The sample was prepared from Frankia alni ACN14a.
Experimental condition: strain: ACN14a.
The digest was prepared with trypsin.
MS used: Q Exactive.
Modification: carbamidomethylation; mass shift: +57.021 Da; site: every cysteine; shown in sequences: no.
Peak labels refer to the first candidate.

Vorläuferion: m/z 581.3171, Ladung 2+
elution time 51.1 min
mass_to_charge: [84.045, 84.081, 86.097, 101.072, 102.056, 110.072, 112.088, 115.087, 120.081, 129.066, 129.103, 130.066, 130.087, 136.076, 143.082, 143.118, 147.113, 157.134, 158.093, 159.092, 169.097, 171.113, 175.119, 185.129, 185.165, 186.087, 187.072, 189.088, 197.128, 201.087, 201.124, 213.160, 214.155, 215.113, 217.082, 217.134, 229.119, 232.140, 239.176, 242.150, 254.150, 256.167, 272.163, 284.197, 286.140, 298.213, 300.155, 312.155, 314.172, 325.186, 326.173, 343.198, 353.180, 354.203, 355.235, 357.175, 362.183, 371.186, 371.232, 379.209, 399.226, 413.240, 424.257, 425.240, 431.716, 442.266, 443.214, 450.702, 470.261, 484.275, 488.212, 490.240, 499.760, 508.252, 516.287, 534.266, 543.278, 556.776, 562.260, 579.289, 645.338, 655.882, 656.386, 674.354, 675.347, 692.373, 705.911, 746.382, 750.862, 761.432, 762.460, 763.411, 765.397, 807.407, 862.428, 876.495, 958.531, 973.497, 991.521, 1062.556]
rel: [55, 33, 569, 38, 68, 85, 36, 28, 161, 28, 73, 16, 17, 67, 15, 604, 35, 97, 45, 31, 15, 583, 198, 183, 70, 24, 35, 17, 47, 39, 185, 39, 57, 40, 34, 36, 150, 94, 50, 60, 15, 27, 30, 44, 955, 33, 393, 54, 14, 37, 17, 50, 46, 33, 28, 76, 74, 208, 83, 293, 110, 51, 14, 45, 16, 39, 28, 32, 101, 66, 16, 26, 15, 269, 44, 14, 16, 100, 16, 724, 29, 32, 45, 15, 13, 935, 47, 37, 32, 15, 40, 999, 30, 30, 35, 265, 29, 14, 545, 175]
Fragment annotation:
ion	m/z
y(1)	175.119
y(6)	692.373
y(7)	807.407
y(9)	991.521
y(10)	1062.556
b(2)	171.113
b(3)	284.197
b(4)	355.235
b(5)	470.261
y(1)-NH3	158.093
y(6)-NH3	675.347
a(2)	143.118
a(5)	442.266
int. ALA	256.167
int. LAD	300.155
imm. L/I	86.097
imm. R-NH3	112.088
imm. F	120.081
Ranked matches:
1. VALADDAALFR, 99%
Elemental formula: C52H84N14O16; Monoisotopic mass: 1160.6190 Da; Matched intensity: 39%; Source protein: Transcriptional regulator (FRAAL3267, Q0RKP4); Position in protein: 3-13; Neutral mass: 1160.620 Da